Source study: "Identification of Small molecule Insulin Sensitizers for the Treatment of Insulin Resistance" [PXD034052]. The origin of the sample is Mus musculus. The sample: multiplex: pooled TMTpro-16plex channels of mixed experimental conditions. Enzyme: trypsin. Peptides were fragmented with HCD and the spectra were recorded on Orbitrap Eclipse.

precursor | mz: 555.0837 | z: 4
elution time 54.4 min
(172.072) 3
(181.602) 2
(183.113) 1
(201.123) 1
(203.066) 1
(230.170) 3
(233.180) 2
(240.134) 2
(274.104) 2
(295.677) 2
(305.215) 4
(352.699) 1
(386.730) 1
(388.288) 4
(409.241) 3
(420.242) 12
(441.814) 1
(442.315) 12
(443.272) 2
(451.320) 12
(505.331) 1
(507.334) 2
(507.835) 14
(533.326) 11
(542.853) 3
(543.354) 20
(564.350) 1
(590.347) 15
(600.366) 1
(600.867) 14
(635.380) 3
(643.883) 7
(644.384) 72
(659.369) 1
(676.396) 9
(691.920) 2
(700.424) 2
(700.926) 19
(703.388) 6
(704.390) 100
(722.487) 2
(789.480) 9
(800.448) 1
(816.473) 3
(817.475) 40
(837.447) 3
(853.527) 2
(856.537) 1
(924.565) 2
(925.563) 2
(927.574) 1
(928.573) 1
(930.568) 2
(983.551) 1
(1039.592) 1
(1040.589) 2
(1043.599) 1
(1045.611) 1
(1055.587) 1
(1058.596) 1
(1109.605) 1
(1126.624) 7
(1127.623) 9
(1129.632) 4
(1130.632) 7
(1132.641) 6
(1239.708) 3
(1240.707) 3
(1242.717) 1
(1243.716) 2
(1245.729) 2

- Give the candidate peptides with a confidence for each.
  [TMTpro]-DIGNIISDAMK[TMTpro]K[TMTpro] (very high, 99%)

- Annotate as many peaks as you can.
  172.07 is int GN, 183.11 is int IS-H2O, 201.12 is int IS, 203.07 is int SD, 274.10 is int SDA, 305.22 is cleaved tag, 420.24 is b1, 442.32 is y2++, 451.32 is y1, 505.33 is a2, 507.84 is y3++, 533.33 is b2, 543.35 is y4++, 564.35 is int MK[TMTpro], 590.35 is b3, 600.87 is y5++, 635.38 is y6-H2O++, 644.38 is y6++, 676.40 is a4, 691.92 is y7-H2O++, 700.93 is y7++, 704.39 is b4, 789.48 is a5, 800.45 is b5-NH3, 817.48 is b5

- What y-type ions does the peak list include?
  y1, y2, y3, y4, y5, y6 and y7.